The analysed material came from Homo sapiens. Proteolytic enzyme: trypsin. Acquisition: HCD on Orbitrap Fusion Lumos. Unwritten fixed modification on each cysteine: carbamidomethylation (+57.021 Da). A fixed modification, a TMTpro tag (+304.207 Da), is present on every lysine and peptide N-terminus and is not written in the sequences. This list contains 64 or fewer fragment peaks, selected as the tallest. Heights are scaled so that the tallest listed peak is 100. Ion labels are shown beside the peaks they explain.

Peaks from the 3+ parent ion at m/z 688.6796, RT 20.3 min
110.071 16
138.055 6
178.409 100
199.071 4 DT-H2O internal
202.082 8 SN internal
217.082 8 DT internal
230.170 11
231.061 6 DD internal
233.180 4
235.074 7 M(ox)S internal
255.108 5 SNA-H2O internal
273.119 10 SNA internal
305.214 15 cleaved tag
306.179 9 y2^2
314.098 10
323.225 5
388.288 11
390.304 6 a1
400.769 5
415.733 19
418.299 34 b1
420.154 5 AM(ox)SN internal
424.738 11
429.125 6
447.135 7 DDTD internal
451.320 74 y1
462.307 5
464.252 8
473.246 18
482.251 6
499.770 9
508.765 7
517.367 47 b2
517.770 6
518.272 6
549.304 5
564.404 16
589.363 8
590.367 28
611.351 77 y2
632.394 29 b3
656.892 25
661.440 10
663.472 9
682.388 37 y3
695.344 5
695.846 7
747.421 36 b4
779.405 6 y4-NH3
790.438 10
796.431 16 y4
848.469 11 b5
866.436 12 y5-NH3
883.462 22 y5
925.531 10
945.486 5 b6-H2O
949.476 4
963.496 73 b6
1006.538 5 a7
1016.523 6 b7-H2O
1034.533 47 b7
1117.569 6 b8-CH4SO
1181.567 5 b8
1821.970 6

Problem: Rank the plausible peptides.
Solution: LVDDTDAM(ox)SNACK
How sure: very strong
Alternatives: none

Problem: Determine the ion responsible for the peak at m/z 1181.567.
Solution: The peak at m/z 1181.567 belongs to b8, i.e. the first 8 residues (LVDDTDAM), charge 1+.

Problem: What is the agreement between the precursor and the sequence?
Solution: The computed m/z is 688.6793; the error is therefore +0.5 ppm.

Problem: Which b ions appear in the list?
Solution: b1, b2, b3, b4, b5, b6, b7 and b8.

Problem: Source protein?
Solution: Leptin receptor overlapping transcript-like 1 (LEPROTL1, O95214), residues 55 to 67.